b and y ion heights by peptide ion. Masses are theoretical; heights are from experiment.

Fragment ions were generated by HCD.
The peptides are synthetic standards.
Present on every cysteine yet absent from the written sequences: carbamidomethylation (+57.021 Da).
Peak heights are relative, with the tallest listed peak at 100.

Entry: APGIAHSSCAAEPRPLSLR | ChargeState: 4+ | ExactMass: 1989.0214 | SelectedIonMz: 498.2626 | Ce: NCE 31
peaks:
{169.097, 9%} [b2]
{175.119, 9%} [y1]
{226.119, 3%} [b3]
{274.153, 2%} [b6^2]
{288.203, 1%} [y2]
{339.203, 4%} [b4]
{375.235, 2%} [y3]
{419.767, 100%} [y7^2]
{423.896, 1%} [y11^3]
{441.200, 7%} [b9^2]
{469.226, 3%} [b14^3]
{476.719, 6%} [b10^2]
{484.288, 3%} [y8^2]
{519.806, 12%} [y9^2]
{527.604, 19%} [y14^3]
{551.283, 20%} [y15^3]
{555.325, 17%} [y10^2]
{585.372, 7%} [y5]
{588.977, 6%} [y16^3]
{607.984, 79%} [y17^3]
{634.331, 7%} [b7]
{635.340, 23%} [y11^2]
{640.335, 34%} [y18^3]
{678.856, 24%} [y12^2]
{722.372, 43%} [y13^2]
{790.902, 16%} [y14^2]
{826.420, 11%} [y15^2]
{952.431, 2%} [b10]

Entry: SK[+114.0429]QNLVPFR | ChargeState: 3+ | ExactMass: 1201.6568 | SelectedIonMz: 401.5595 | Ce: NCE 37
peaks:
{175.119, 52%} [y1]
{210.124, 5%} [y3^2]
{322.187, 12%} [y2]
{330.177, 6%} [b2]
{419.240, 100%} [y3]
{458.236, 8%} [b3]
{518.309, 12%} [y4]
{572.279, 12%} [b4]
{631.393, 1%} [y5]
{685.363, 6%} [b5]

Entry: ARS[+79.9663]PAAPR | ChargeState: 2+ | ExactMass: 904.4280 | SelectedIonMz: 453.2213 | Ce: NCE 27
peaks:
{175.119, 14%} [y1]
{228.146, 10%} [b2]
{256.153, 2%} [y5^2]
{272.172, 31%} [y2]
{343.209, 12%} [y3]
{395.144, 43%} [b3]
{414.246, 3%} [y4]
{417.703, 3%} [y7^2]
{511.299, 100%} [y5]
{563.234, 9%} [b5]
{634.271, 27%} [b6]
{678.297, 6%} [y6]

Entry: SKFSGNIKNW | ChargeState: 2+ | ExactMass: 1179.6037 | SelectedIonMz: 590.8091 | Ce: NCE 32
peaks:
{205.097, 29%} [y1]
{216.134, 100%} [b2]
{319.140, 44%} [y2]
{363.203, 60%} [b3]
{447.235, 66%} [y3]
{488.764, 19%} [b9^2]
{547.293, 11%} [y9^2]
{560.319, 17%} [y4]
{621.299, 10%} [b6]
{731.383, 23%} [y6]
{734.383, 33%} [b7]
{818.416, 63%} [y7]
{862.478, 32%} [b8]
{965.484, 89%} [y8]
{976.521, 12%} [b9]

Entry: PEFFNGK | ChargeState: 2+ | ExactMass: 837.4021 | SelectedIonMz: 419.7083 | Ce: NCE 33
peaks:
{147.113, 24%} [y1]
{204.134, 72%} [y2]
{227.103, 83%} [b2]
{318.177, 100%} [y3]
{374.171, 35%} [b3]
{465.246, 61%} [y4]
{521.239, 7%} [b4]
{612.314, 80%} [y5]
{635.282, 1%} [b5]
{741.357, 63%} [y6]

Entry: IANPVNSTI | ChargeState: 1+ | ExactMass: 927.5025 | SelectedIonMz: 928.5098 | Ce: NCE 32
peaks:
{185.128, 32%} [b2]
{233.150, 16%} [y2]
{299.171, 100%} [b3]
{320.182, 3%} [y3]
{396.224, 58%} [b4]
{434.225, 11%} [y4]
{495.293, 35%} [b5]
{533.293, 2%} [y5]
{609.336, 10%} [b6]
{630.346, 83%} [y6]
{696.367, 8%} [b7]
{744.389, 8%} [y7]
{797.415, 2%} [b8]

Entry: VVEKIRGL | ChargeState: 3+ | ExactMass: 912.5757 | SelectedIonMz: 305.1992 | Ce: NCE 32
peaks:
{132.102, 4%} [y1]
{189.123, 2%} [y2]
{199.144, 2%} [b2]
{228.644, 3%} [b4^2]
{285.186, 14%} [b5^2]
{293.705, 9%} [y5^2]
{345.224, 46%} [y3]
{358.227, 3%} [y6^2]
{407.761, 2%} [y7^2]
{456.282, 2%} [b4]
{458.309, 87%} [y4]
{586.404, 100%} [y5]
{715.446, 77%} [y6]

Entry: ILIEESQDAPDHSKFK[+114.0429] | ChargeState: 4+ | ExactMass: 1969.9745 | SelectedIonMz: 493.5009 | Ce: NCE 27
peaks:
{227.175, 41%} [b2]
{261.156, 11%} [y1]
{324.835, 1%} [y7^3]
{340.259, 10%} [b3]
{380.709, 11%} [y5^2]
{408.224, 7%} [y2]
{429.542, 2%} [y10^3]
{438.222, 4%} [y6^2]
{458.553, 2%} [y11^3]
{469.302, 14%} [b4]
{486.749, 73%} [y7^2]
{522.267, 47%} [y8^2]
{536.319, 4%} [y3]
{579.781, 100%} [y9^2]
{582.276, 5%} [y14^3]
{598.345, 14%} [b5]
{619.971, 1%} [y15^3]
{623.351, 13%} [y4]
{643.810, 15%} [y10^2]
{685.377, 4%} [b6]
{687.326, 17%} [y11^2]
{751.847, 19%} [y12^2]
{760.410, 7%} [y5]
{813.435, 1%} [b7]
{816.368, 21%} [y13^2]
{872.910, 1%} [y14^2]
{875.437, 4%} [y6]
{928.462, 3%} [b8]
{929.453, 1%} [y15^2]
{972.490, 9%} [y7]
{1043.527, 2%} [y8]

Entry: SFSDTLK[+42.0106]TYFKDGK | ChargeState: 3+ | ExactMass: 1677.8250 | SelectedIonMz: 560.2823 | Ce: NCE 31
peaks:
{147.113, 6%} [y1]
{204.134, 32%} [y2]
{235.108, 35%} [b2]
{319.161, 18%} [y3]
{322.140, 3%} [b3]
{447.256, 23%} [y4]
{514.774, 17%} [y8^2]
{571.316, 13%} [y9^2]
{594.325, 19%} [y5]
{621.840, 29%} [y10^2]
{679.354, 20%} [y11^2]
{722.870, 100%} [y12^2]
{757.388, 26%} [y6]
{796.404, 5%} [y13^2]
{858.436, 59%} [y7]
{1028.541, 43%} [y8]
{1141.625, 9%} [y9]

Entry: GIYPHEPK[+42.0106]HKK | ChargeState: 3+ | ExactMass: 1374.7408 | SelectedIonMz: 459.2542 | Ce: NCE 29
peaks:
{147.113, 5%} [y1]
{171.113, 15%} [b2]
{275.208, 6%} [y2]
{334.176, 1%} [b3]
{340.216, 2%} [y5^2]
{412.267, 5%} [y3]
{473.267, 100%} [y7^2]
{521.793, 93%} [y8^2]
{582.372, 1%} [y4]
{603.325, 59%} [y9^2]
{679.425, 38%} [y5]
{808.468, 16%} [y6]
{945.526, 10%} [y7]

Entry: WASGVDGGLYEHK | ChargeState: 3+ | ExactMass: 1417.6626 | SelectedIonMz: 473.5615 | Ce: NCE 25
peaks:
{147.113, 6%} [y1]
{258.124, 18%} [b2]
{284.172, 13%} [y2]
{288.642, 10%} [y4^2]
{345.184, 6%} [y5^2]
{373.695, 7%} [y6^2]
{402.206, 29%} [y7^2]
{413.214, 9%} [y3]
{459.719, 24%} [y8^2]
{501.246, 3%} [b5]
{509.254, 9%} [y9^2]
{537.764, 28%} [y10^2]
{576.278, 38%} [y4]
{581.280, 100%} [y11^2]
{616.799, 67%} [y12^2]
{636.786, 1%} [b12^2]
{689.362, 6%} [y5]
{730.315, 4%} [b8]
{746.383, 11%} [y6]
{803.405, 26%} [y7]
{918.432, 42%} [y8]
{1017.500, 2%} [y9]
{1074.521, 4%} [y10]